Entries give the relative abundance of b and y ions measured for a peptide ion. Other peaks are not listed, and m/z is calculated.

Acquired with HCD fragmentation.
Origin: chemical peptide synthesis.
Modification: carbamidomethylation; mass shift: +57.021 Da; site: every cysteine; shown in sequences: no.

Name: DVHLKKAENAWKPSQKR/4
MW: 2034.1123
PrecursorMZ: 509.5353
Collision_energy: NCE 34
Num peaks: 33
175.119 48 y1
215.103 7 b2
303.214 8 y2
308.182 60 y5(2+)
352.162 35 b3
361.221 5 b6(2+)
372.230 8 y6(2+)
396.740 3 b7(2+)
431.272 8 y3
461.261 12 b8(2+)
465.269 10 y7(2+)
481.600 5 y12(3+)
500.788 17 y8(2+)
506.612 3 b13(3+)
518.305 27 y4
524.299 12 y13(3+)
553.801 10 b10(2+)
557.809 15 y9(2+)
561.993 28 y14(3+)
578.309 2 b15(3+)
593.341 3 b5
607.680 28 y15(3+)
615.357 100 y5
621.008 3 b16(3+)
622.331 8 y10(2+)
646.841 12 b11(2+)
657.849 17 y11(2+)
710.888 3 b12(2+)
721.897 10 y12(2+)
743.452 8 y6
785.944 7 y13(2+)
842.486 2 y14(2+)
929.532 3 y7

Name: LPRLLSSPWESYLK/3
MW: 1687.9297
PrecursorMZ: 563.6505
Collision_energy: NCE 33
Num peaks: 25
147.113 26 y1
211.144 5 b2
240.668 3 b4(2+)
260.197 19 y2
297.210 3 b5(2+)
340.726 3 b6(2+)
367.245 5 b3
423.260 9 y3
432.769 3 b8(2+)
461.737 100 y7(2+)
480.329 17 b4
505.253 4 y8(2+)
510.292 31 y4
593.413 18 b5
639.335 53 y5
680.445 23 b6
739.904 3 y12(2+)
767.477 82 b7
771.919 2 b13(2+)
788.430 28 y13(2+)
825.414 60 y6
922.467 46 y7
1009.499 5 y8
1050.609 3 b9
1096.531 4 y9

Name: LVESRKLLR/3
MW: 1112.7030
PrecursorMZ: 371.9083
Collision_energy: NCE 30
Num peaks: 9
175.119 9 y1
213.160 5 b2
288.203 2 y2
386.761 33 y6(2+)
401.287 2 y3
451.283 100 y7(2+)
500.817 91 y8(2+)
529.382 3 y4
826.515 2 b7

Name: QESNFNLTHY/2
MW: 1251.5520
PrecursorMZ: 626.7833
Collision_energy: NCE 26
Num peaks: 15
182.081 37 y1
258.108 33 b2
319.140 60 y2
345.140 9 b3
420.188 56 y3
454.717 8 y7(2+)
498.233 8 y8(2+)
533.272 48 y4
536.246 17 b9(2+)
647.315 83 y5
794.383 54 y6
908.426 26 y7
995.458 100 y8
1071.485 5 b9
1124.501 13 y9

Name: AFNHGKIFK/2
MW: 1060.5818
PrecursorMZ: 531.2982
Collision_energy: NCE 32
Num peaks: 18
147.113 100 y1
219.113 30 b2
294.181 61 y2
365.224 14 y6(2+)
384.711 5 b7(2+)
407.265 11 y3
422.245 49 y7(2+)
458.245 8 b8(2+)
470.215 12 b4
495.780 30 y8(2+)
527.236 14 b5
535.360 5 y4
592.382 38 y5
655.331 26 b6
729.441 39 y6
768.415 24 b7
843.484 32 y7
915.484 26 b8

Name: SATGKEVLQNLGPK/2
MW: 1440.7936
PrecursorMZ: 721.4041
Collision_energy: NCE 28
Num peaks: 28
147.113 9 y1
159.076 13 b2
244.166 31 y2
260.124 9 b3
301.187 43 y3
317.146 7 b4
414.271 14 y4
445.241 14 b5
514.772 1 b10(2+)
528.314 27 y5
563.335 19 y10(2+)
574.283 35 b6
591.846 34 y11(2+)
642.370 86 y12(2+)
656.373 35 y6
673.352 28 b7
677.888 14 y13(2+)
769.457 67 y7
786.436 16 b8
868.525 60 y8
914.494 7 b9
997.568 100 y9
1028.537 6 b10
1125.663 12 y10
1141.621 10 b11
1182.684 21 y11
1198.643 11 b12
1283.732 9 y12

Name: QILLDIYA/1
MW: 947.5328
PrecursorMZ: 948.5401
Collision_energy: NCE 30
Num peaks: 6
242.150 100 b2
253.118 11 y2
355.234 81 b3
468.318 16 b4
583.345 81 b5
696.429 18 b6

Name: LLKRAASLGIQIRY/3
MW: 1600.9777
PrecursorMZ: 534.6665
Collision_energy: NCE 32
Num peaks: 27
182.081 25 y1
227.175 14 b2
290.166 6 y4(2+)
327.227 4 b6(2+)
338.182 10 y2
346.708 7 y5(2+)
370.742 9 b7(2+)
427.285 16 b8(2+)
431.761 2 y7(2+)
451.266 36 y3
455.795 19 b9(2+)
512.337 9 b10(2+)
576.367 5 b11(2+)
579.325 100 y4
582.409 1 b5
624.365 9 y11(2+)
653.446 8 b6
688.412 85 y12(2+)
692.409 21 y5
740.478 13 b7
744.954 46 y13(2+)
749.430 81 y6
853.562 9 b8
862.515 7 y7
910.583 28 b9
949.547 4 y8
1023.667 4 b10